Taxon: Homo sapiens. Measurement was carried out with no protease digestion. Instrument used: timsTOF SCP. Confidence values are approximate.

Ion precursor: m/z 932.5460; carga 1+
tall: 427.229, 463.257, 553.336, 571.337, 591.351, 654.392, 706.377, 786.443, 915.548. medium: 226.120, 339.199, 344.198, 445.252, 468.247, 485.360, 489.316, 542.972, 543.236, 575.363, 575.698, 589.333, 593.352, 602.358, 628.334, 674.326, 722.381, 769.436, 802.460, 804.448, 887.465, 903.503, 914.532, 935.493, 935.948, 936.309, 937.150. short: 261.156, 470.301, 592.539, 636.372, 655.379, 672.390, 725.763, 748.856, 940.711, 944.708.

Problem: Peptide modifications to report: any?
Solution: No, there is none to report.

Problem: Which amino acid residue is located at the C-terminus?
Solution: Residue: lysine (K).

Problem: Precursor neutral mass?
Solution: The calculation (m/z − 1.00728) × 1 returns 931.539 Da.

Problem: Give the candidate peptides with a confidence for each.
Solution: ILDKTTNK - secure

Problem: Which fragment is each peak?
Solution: y2 at 261.156 | y3-18 at 344.198 | y4-18 at 445.252 | y4 at 463.257 | b4 at 470.301 | b5-18 at 553.336 | b5 at 571.337 | y5 at 591.351 | b6-18 at 654.392 | b6-17 at 655.379 | b6 at 672.390 | y6 at 706.377 | b7 at 786.443 | precursor-18 at 914.532

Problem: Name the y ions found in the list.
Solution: y2, y4, y5 and y6.

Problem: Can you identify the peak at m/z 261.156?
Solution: Assignment for m/z 261.156: y2, i.e. the last 2 residues (NK), charge 1+.

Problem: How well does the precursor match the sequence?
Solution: By calculation the m/z is 932.5411, which means an error of +5.2 ppm.